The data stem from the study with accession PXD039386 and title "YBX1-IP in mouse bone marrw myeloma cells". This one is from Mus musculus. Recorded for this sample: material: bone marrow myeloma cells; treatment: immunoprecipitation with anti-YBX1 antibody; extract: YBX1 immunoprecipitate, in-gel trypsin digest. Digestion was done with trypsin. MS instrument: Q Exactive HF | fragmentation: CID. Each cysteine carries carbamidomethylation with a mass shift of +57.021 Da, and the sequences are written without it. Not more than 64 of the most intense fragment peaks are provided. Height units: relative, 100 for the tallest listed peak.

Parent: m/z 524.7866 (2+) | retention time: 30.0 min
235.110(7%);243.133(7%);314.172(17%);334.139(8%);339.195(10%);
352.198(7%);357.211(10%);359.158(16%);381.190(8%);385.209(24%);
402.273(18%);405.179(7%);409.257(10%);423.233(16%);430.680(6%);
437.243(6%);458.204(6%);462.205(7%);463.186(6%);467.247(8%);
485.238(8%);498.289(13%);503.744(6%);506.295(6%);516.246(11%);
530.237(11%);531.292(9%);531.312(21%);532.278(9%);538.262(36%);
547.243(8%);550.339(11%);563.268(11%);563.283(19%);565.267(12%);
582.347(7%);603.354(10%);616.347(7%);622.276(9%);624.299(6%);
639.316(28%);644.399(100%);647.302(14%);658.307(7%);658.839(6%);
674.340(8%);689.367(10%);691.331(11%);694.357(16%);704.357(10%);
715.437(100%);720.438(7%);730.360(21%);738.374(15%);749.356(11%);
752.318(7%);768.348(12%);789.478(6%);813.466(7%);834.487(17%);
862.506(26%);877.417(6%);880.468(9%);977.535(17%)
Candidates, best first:
1. ADFAIEALAK (prob. 0.50)
2. ADFALEALAK (prob. 0.50)
The sequence fits with Ile and with Leu.
Precursor neutral mass: 1047.559 Da
Interpreted peaks for the leading candidate: 314.17 int. AIE; 334.14 b3; 385.21 int. AIEA; 402.27 y4; 405.18 b4; 531.31 y5; 644.40 y6; 647.30 b6; 715.44 y7; 862.51 y8; 977.54 y9